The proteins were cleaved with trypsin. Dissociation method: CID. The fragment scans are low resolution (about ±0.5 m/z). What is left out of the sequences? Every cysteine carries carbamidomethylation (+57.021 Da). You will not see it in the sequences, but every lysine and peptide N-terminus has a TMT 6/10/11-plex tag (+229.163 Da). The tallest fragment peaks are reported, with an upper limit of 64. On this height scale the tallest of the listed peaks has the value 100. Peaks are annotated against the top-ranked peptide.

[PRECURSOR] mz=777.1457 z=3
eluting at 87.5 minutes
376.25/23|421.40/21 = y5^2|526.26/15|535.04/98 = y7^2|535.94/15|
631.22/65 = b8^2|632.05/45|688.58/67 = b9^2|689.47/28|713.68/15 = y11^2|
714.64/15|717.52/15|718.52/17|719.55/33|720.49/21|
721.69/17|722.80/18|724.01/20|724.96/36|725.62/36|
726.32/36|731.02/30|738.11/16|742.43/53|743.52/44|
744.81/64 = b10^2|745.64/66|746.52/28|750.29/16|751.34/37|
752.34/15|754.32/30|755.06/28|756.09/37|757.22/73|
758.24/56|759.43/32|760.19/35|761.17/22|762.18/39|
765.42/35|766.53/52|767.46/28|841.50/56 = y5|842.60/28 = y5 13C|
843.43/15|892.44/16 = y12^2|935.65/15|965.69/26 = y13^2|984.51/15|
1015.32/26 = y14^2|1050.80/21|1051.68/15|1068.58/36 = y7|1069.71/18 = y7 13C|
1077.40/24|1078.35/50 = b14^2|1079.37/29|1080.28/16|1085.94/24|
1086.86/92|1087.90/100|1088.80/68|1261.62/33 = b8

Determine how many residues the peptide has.
Number of residues: 15.

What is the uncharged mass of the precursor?
Neutral mass = 3 × (m/z − 1.00728) = 2328.415 Da.

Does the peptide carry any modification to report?
No, none.

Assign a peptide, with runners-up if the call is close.
1. AVFKGGQDNIPVLKR (99%)